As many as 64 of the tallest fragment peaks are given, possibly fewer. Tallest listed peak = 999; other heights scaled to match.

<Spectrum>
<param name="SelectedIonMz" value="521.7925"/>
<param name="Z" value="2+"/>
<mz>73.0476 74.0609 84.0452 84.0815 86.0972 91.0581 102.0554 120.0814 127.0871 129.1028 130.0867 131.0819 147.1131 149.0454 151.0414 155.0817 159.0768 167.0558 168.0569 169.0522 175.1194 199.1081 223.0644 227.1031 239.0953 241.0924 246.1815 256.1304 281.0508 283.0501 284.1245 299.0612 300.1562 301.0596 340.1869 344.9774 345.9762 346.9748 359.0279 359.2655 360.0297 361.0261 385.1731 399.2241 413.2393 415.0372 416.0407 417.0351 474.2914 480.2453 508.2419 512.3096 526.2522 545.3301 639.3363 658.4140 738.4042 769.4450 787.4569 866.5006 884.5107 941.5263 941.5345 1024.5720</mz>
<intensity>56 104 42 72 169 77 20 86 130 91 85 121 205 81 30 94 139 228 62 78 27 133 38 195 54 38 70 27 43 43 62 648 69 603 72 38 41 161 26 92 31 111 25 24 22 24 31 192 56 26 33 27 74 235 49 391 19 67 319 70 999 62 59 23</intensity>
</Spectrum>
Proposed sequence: TGPELADLVK (confidence 99%)
Formula: C46H79N11O16 | Error: -0.2 ppm | Order not fixed by the main ion series: none
Peak labels: [(147.1131, "y1 +K"), (246.1815, "y2 +V"), (359.2655, "y3 +L"), (474.2914, "y4 +D"), (545.3301, "y5 +A"), (658.4140, "y6 +L"), (787.4569, "y7 +E"), (884.5107, "y8 +P"), (941.5263, "y9 +G"), (159.0768, "b2 +TG"), (256.1304, "b3 +P"), (385.1731, "b4 +E"), (129.1028, "y1-H2O"), (130.0867, "y1-NH3"), (769.4450, "y7-H2O"), (866.5006, "y8-H2O"), (480.2453, "b5-H2O"), (74.0609, "a1"), (131.0819, "a2"), (127.0871, "int GP-CO"), (155.0817, "int GP"), (199.1081, "int PE-CO"), (227.1031, "int PE"), (284.1245, "int GPE"), (300.1562, "int LAD"), (340.1869, "int PEL"), (399.2241, "int ADLV"), (413.2393, "int LADL"), (526.2522, "int PELAD"), (639.3363, "int PELADL"), (84.0452, "E-H2O immonium"), (84.0815, "K-NH3 immonium"), (86.0972, "L/I immonium"), (102.0554, "E immonium")]

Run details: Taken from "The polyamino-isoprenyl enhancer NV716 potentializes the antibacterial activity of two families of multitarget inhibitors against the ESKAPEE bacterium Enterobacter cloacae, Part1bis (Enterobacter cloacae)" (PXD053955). Sample species: Enterobacter cloacae. Sample conditions: strain: ATCC 23355; material: cell lysate; extract: streptavidin enrichment of click-labelled proteins. Digestion of the proteins employed trypsin. Spectrometer: Q Exactive Plus. Peaks come from MaxQuant's processed lists, in which most multiply charged fragments are given as 1+.